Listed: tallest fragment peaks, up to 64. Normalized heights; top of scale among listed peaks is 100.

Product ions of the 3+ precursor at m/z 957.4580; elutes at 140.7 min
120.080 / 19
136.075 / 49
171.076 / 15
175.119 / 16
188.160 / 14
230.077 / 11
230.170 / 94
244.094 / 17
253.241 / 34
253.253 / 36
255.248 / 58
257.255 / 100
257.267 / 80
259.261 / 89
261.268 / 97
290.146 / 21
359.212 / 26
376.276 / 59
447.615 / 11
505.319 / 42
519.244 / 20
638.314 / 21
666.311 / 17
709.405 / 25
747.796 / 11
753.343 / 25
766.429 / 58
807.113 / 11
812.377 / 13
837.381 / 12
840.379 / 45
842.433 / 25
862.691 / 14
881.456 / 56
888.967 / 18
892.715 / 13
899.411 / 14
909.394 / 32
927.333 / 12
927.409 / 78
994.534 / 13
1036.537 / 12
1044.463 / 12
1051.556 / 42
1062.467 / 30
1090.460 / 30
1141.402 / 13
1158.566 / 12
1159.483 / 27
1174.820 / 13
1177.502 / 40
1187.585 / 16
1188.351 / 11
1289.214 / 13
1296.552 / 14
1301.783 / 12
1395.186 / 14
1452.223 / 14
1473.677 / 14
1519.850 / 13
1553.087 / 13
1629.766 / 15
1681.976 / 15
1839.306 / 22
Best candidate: [+229.1629]-EC[+57.0215]FSSSYSTNEGLQGLDGGFEK[+229.1629]
Match confidence: 99%
Modifications: a TMT 6/10/11-plex tag on the N-terminus, carbamidomethylation on C2 and a TMT 6/10/11-plex tag on K22 | Molecular formula: C118[13C]8H190N28[15N]2O44S | Calculated mass: 2869.3482 Da | Precursor error: +1.4 ppm | Share of listed intensity explained: 47% | Backbone bonds with an ion: 15 of 21 | Source protein: ATP8 (F8R4Y6) | Residues: 31-52 | Taxon: Mytilus galloprovincialis | Measured neutral mass: 2869.352 Da | Order not shown by the fragments: T9-Q14, G19-F20
Fragment annotation: 120.080 = immonium F; 136.075 = immonium Y; 230.077 = int DGG; 230.170 = tag ion; 359.212 = b1; 376.276 = y1; 505.319 = y2; 519.244 = b2; 638.314 = a3; 666.311 = b3; 709.405 = y4; 753.343 = b4; 766.429 = y5; 812.377 = a5; 840.379 = b5; 881.456 = y6; 899.411 = a6; 909.394 = b6-H2O; 927.409 = b6; 994.534 = y7; 1051.556 = y8; 1090.460 = b7; 1159.483 = b8-H2O; 1177.502 = b8

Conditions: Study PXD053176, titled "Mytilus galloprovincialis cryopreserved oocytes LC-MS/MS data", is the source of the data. Taxonomy: Mytilus galloprovincialis. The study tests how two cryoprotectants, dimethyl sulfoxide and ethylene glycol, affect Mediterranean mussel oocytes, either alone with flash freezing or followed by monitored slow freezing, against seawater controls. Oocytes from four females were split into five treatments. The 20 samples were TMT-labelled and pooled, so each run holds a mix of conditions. Recorded for this sample: material: oocytes; multiplexed conditions: seawater control, DMSO 1.5 M, ethylene glycol 1.5 M, each cryoprotectant with flash freezing or monitored slow freezing; fraction: 4. Digestion of the proteins employed trypsin. Instrument = LTQ Orbitrap Elite.